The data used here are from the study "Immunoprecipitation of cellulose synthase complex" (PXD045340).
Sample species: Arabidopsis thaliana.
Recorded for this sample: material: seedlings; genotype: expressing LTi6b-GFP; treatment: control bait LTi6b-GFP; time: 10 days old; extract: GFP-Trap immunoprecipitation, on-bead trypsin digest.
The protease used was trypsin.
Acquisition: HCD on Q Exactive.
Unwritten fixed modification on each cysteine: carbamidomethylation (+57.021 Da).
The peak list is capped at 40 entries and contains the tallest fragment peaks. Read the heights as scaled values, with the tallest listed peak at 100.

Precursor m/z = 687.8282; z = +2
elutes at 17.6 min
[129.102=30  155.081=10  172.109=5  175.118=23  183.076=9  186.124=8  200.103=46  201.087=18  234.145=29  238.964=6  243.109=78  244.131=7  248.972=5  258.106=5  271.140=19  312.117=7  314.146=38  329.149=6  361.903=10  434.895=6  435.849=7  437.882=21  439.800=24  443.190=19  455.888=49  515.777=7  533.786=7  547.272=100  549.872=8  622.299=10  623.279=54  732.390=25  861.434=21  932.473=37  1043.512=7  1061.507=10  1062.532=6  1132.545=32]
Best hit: [Carbamyl]-AQAEAEGKPSESK [85%]
PTMs: carbamylation on the N-terminus
Formula: C55H91N17O24
Calculated mass: 1373.6423 Da
Mass error: -0.3 ppm
Backbone bonds with an ion: 7 of 12
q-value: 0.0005
Precursor neutral mass: 1373.642 Da
Stretches of unproven order: A1-Q2, G7-K8, P9-E11, S12-K13
Identified fragments: {"y1-H2O": 129.102, "internal-QA-CO": 172.109, "internal-AE-H2O": 183.076, "internal-GK": 186.124, "internal-QA": 200.103, "internal-AE": 201.087, "y2": 234.145, "b2": 243.109, "internal-AEG": 258.106, "b3": 314.146, "b4": 443.190, "y5": 547.272, "y12-NH3++": 622.299, "y7": 732.390, "y8": 861.434, "y9": 932.473, "y10-H2O": 1043.512, "y10": 1061.507, "y11": 1132.545}